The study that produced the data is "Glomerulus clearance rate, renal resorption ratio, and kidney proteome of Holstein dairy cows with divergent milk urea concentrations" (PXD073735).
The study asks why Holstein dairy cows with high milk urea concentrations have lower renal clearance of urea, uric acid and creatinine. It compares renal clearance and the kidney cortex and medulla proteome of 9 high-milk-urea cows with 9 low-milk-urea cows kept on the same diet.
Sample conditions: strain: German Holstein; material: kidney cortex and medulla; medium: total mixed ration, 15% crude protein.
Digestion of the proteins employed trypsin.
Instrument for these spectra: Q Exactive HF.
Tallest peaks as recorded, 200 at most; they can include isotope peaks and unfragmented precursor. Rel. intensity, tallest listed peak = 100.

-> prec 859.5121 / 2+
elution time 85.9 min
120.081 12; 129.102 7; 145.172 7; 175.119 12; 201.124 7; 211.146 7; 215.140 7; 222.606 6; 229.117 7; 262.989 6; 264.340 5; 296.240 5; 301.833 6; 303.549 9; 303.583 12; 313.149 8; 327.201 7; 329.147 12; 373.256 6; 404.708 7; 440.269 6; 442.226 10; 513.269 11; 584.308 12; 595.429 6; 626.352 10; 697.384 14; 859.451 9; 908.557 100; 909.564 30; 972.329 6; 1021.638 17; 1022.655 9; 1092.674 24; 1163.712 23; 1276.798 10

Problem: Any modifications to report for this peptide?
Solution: None.

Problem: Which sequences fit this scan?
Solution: LDAAALAALPPLLDVVR
Estimated confidence: confident, 99%

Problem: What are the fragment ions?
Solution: 175.119 y1 | 201.124 a2 | 229.117 b2 | 327.201 int. AAAL | 329.147 int. DAAA | 373.256 y3 | 442.226 b5 | 626.352 b7 | 697.384 b8 | 908.557 y8 | 909.564 y8 13C | 1021.638 y9 | 1092.674 y10 | 1163.712 y11 | 1276.798 y12

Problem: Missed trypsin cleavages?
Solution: Count: 0.

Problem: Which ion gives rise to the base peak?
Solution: At m/z 908.557 the ion is y8, which denotes the last 8 residues (PPLLDVVR), charge 1+.

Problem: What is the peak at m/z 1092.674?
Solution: The signal at m/z 1092.674 corresponds to y10, namely the last 10 residues (ALPPLLDVVR), charge 1+.

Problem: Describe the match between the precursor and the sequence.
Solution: The calculated m/z is 859.5142, so the error is -2.4 ppm.